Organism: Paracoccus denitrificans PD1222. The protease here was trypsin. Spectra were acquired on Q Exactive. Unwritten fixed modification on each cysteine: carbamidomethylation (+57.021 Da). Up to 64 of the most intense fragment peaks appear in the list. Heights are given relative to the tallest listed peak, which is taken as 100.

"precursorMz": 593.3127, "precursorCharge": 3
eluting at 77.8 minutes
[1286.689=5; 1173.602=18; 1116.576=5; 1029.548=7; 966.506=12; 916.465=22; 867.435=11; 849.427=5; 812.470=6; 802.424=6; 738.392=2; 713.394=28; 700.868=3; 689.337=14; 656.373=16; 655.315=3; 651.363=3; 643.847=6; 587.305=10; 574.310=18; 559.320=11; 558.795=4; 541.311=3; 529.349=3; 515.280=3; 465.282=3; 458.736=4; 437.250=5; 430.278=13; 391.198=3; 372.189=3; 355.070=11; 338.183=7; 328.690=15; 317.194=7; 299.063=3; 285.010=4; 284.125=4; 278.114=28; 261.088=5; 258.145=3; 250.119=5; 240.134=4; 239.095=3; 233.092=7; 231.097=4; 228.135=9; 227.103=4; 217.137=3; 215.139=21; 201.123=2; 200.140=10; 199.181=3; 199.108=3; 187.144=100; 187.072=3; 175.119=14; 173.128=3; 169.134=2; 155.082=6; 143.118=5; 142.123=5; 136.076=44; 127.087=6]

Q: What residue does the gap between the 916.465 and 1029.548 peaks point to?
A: The gap is 113.083, which matches leucine or isoleucine (L/I), residue mass 113.084.

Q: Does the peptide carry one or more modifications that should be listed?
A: No modifications to list.

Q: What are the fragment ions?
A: 175.119 -> y1 | 338.183 -> y2 | 437.250 -> y3 | 574.310 -> y4 | 689.337 -> y5 | 802.424 -> y6 | 916.465 -> y7 | 458.736 -> y7^2 | 1029.548 -> y8 | 515.280 -> y8^2 | 1116.576 -> y9 | 558.795 -> y9^2 | 1173.602 -> y10 | 587.305 -> y10^2 | 1286.689 -> y11 | 643.847 -> y11^2 | 700.868 -> y12^2 | 215.139 -> b2 | 187.144 -> a2 | 173.128 -> int SI-28 | 200.140 -> int NL-28 | 201.123 -> int SI | 228.135 -> int NL | 240.134 -> int LGS-18 | 250.119 -> int YN-28 | 258.145 -> int LGS | 278.114 -> int YN | 372.189 -> int NLGS | 391.198 -> int IYN | 136.076 -> immonium Y

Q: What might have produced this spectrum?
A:
1. TIYNLGSINIDHVYR, probability 99%
Likely interfering peptide: LLTHWSEVVGPELAAR, charge 3, m/z 593.33; its peaks: 317.194 -> y3 | 430.278 -> y4 | 465.282 -> b4 | 559.320 -> y5 | 651.363 -> b5 | 656.373 -> y6 | 713.394 -> y7 | 738.392 -> b6 | 867.435 -> b7 | 966.506 -> b8